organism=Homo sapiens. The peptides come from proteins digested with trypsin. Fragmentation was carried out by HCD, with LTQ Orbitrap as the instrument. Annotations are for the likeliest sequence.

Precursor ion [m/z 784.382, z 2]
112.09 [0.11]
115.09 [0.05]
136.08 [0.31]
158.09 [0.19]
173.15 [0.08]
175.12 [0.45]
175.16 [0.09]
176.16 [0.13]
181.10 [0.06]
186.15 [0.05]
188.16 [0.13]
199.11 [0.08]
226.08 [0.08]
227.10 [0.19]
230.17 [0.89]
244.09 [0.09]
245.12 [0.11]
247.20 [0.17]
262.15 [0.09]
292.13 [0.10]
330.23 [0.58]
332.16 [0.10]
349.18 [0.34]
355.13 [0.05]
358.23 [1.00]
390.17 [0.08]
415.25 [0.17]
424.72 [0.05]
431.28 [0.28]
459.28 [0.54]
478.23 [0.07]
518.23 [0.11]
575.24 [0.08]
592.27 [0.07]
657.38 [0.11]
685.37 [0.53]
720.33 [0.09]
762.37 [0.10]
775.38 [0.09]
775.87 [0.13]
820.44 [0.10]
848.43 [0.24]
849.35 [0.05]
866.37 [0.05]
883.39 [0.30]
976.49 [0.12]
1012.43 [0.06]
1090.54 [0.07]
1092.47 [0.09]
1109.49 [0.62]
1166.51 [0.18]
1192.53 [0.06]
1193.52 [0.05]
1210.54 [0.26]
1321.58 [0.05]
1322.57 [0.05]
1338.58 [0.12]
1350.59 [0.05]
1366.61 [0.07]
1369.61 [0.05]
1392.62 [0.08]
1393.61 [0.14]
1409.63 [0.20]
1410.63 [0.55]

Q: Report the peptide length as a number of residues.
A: The peptide has 11 residues.

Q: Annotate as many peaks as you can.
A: y1 (175.12) | y2 (262.15) | y3 (349.18) | y4 (478.23) | y5 (592.27) | y6 (720.33) | y7 (883.39) | y8 (1012.43) | y9 (1109.49) | y10 (1210.54) | b1 (358.23) | b2 (459.28) | b4 (685.37) | b5 (848.43) | b6 (976.49) | b7 (1090.54) | y1-17 (158.09) | y2-17 (245.12) | y3-17 (332.16) | y5-17 (575.24) | y7-17 (866.37) | y9-17 (1092.47) | y10-18 (1192.53) | y10-17 (1193.52) | a1 (330.23) | a2 (431.28) | a4 (657.38) | a5 (820.44) | precursor-18^2+ (775.38) | precursor-17^2+ (775.87) | internal TP-18 (181.10) | internal TP (199.11) | internal NE-18 (226.08) | internal PE (227.10) | internal NE (244.09) | internal YQ (292.13) | internal PEY (390.17) | internal PEYQ (518.23) | immonium R-17 (112.09) | immonium Y (136.08) | whole tag (230.17)

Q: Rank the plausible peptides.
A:
#1 [+229.1629]-QTPEYQNESSR (prob. 99%)

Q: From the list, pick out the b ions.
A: b1, b2, b4, b5, b6 and b7.